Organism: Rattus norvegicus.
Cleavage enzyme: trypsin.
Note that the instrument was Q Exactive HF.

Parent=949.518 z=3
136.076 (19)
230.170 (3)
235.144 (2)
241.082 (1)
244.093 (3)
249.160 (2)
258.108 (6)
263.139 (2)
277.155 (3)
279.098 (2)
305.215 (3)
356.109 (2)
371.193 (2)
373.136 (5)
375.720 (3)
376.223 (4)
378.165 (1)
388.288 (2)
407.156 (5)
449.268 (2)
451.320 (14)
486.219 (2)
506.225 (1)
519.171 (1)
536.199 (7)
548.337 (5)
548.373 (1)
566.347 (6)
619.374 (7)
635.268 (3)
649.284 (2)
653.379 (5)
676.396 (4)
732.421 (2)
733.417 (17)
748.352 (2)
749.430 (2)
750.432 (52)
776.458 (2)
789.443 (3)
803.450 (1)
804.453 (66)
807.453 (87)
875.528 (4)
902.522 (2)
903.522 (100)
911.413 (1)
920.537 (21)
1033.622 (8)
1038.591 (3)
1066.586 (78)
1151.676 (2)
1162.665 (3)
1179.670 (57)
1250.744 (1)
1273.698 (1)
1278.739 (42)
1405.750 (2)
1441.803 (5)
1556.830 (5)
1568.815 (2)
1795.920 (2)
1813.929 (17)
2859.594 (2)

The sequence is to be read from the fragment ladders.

Precursor at m/z 949.518 and 3+, hence neutral mass 2845.532 Da.

With water plus a proton (19.018) as the starting point, the y ladder from the C-terminus reads:
y1 451.320: +432.302 = K(+304.21)
y2 566.347: +115.027 = D
y3 653.379: +87.032 = S
y4 750.432: +97.053 = P
y5 807.453: +57.021 = G
y6 920.537: +113.084 = L/I
y7 1033.622: +113.085 = L/I
y8 1162.665: +129.043 = E
y10 1405.750: +243.085 = possibly D + Q, or E + N, or G + W (order not shown)
y11 1568.815: +163.065 = Y
From the end of the y ladder to the whole peptide (MH+): 1277.72 = a gap that this step does not resolve

The b ladder begins at 1.007 (a proton) and is read from the N-terminus:
b2 449.268: +448.261 = possibly G + S, after taking off the terminal +304.21 (order not shown)
b3 548.337: +99.069 = V
b4 619.374: +71.037 = A
b5 676.396: +57.022 = G
b6 733.417: +57.021 = G
b7 804.453: +71.036 = A
b8 903.522: +99.069 = V
b9 1066.586: +163.064 = Y
b10 1179.670: +113.084 = L/I
b11 1278.739: +99.069 = V
b12 1441.803: +163.064 = Y
b13 1556.830: +115.027 = D
b15 1813.929: +257.099 = possibly A + W, or C(+57.02) + P, or E + Q (order not shown)

Between the cleavages of b 1556.830 and y 1162.665, by the precursor mass: 128.05 = Q

Reading, N- to C-terminus: <gap 448.261>VAGGAVYLVYDQELLGPSDK[TMTpro] (unresolved stretches are given as masses). Any L could be I.

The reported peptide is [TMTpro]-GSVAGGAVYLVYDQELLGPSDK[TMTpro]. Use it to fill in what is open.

- [TMTpro]-GS: calculated 448.261, observed 448.261
Total: 2845.536 Da calculated, 2845.532 Da from the precursor.

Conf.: secure, 99%
Annotated peaks: b8 (903.522), y5 (807.453), b9 (1066.586), b7 (804.453), b10 (1179.670), y4 (750.432), b11 (1278.739), y6 (920.537), imm(Y) (136.076), b6 (733.417), b15 (1813.929), y1 (451.320), y7 (1033.622), internal-YDQE (536.199), b4 (619.374), y2 (566.347), internal-QE (258.108), b12 (1441.803), b13 (1556.830), y3 (653.379), internal-YDQ (407.156), internal-DQE (373.136), b3 (548.337), b5 (676.396), internal-VYL (376.223), a8 (875.528), internal-DQ (244.093), whole tag (305.215), internal-YL (277.155), y5-H2O (789.443), a9 (1038.591), y8 (1162.665), y4²⁺ (375.720), internal-YD (279.098), b15-H2O (1795.920), y6-H2O (902.522), internal-VY (263.139), a7 (776.458), internal-QEL (371.193), a10 (1151.676), y10 (1405.750), y11 (1568.815), y4-H2O (732.421), internal-DQEL (486.219), internal-YL-CO (249.160), internal-VY-CO (235.144), b2 (449.268), a11 (1250.744), internal-VYD (378.165), y9-NH3 (1273.698), internal-VYDQ (506.225)